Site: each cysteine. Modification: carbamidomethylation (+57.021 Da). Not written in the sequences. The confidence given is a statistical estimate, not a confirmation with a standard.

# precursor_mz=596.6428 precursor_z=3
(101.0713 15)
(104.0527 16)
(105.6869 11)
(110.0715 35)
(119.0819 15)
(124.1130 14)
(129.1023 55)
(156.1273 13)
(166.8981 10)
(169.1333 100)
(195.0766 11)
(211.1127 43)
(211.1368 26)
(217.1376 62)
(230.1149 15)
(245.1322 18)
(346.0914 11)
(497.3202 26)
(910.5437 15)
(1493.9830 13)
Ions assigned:
* 497.3202 = y4
* 910.5437 = y8
* 245.1322 = b2 +IM
* 129.1023 = y1-H2O
* 217.1376 = a2
* 101.0713 = imm(Q)
* 104.0527 = imm(M)
Best candidate: IMTQM(ox)QEGVEKPRPK
Assignment confidence: 60%

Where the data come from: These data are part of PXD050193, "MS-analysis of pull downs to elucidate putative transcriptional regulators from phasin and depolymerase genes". The sample was sourced from Cupriavidus necator H16. Sample conditions: strain: Re2058/pCB113 (derived from H16); material: promoter pull-down eluate from crude protein extract; medium: mineral salts medium with canola oil and urea; treatment: promoter DNA pull-down. Proteins were subjected to digestion with trypsin. The instrument was Q Exactive HF. Multiply charged fragments may be listed at their singly charged m/z, since the data were charge-deconvoluted.